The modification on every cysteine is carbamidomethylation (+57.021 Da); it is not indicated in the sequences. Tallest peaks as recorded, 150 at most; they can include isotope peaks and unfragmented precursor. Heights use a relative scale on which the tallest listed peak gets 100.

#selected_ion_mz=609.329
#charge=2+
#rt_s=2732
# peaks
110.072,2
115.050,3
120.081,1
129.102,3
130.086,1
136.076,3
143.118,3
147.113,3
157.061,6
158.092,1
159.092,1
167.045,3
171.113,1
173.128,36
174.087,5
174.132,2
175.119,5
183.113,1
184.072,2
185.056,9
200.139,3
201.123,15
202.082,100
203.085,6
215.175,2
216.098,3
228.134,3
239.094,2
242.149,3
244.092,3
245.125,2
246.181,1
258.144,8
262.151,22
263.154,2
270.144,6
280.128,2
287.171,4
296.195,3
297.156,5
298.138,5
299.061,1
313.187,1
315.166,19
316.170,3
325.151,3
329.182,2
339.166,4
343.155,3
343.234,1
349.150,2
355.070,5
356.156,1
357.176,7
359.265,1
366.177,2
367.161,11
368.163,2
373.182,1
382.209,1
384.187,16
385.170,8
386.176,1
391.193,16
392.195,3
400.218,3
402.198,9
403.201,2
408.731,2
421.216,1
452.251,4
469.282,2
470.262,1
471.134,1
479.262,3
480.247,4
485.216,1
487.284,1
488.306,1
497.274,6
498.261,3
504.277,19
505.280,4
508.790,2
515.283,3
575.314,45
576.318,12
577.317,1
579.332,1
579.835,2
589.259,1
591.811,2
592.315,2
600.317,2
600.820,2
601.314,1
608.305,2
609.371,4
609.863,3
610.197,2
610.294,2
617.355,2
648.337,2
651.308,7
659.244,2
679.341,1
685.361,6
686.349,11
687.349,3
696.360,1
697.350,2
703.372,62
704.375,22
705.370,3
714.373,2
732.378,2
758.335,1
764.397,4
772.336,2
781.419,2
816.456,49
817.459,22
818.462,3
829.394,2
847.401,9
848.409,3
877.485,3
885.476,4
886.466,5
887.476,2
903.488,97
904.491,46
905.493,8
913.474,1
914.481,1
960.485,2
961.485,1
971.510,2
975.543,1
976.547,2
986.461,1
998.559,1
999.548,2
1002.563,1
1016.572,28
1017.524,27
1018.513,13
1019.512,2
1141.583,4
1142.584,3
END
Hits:
1) SNLSLQALESR: 0.99
Modifications: none
Monoisotopic mass: 1216.6412 Da
Explained intensity: 76%
Bond coverage: 9 of 10
Source protein: Aminoacyl tRNA synthase complex-interacting multifunctional protein 2 (AIMP2, Q13155)
Organism: Homo sapiens
Observed mass: 1216.643 Da
Residues whose order the peaks leave open: S1-N2
Explained peaks:
202.082,b2
903.488,y8
703.372,y6
816.456,y7
904.491,y8 M+1
575.314,y5
173.128,internal LS-CO
1016.572,y9
704.375,y6 M+1
262.151,y2
817.459,y7 M+1
315.166,b3
504.277,y4
391.193,y3
384.187,b4-H2O
201.123,internal LS
576.318,y5 M+1
686.349,y6-NH3
402.198,b4
185.056,b2-NH3
385.170,b4-NH3
905.493,y8 M+2
203.085,b2 M+1
685.361,y6-H2O
497.274,b5-H2O
175.119,y1
297.156,b3-H2O
174.087,a2
298.138,b3-NH3
886.466,y8-NH3
452.251,y8^2+
885.476,y8-H2O
287.171,a3
505.280,y4 M+1
687.349,y6-NH3 M+1
498.261,b5-NH3
515.283,b5
818.462,y7 M+2
200.139,internal NL-CO
242.149,internal LQ
228.134,internal NL
392.195,y3 M+1
400.218,y7-NH3^2+
316.170,b3 M+1
600.820,p-NH3^2+
263.154,y2 M+1
600.317,p-H2O^2+
174.132,internal LS-CO M+1
408.731,y7^2+
329.182,internal SLQ
697.350,b7-NH3
245.125,y2-NH3
714.373,b7
184.072,b2-H2O
999.548,y9-NH3
887.476,y8-NH3 M+1
403.201,b4 M+1
508.790,y9^2+
313.187,internal LQA
998.559,y9-H2O
373.182,y3-H2O
487.284,a5
696.360,b7-H2O
386.176,b4-NH3 M+1
183.113,internal LS-H2O
577.317,y5 M+2
158.092,y1-NH3

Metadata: Organism: Homo sapiens. MS/MS fragmentation: HCD.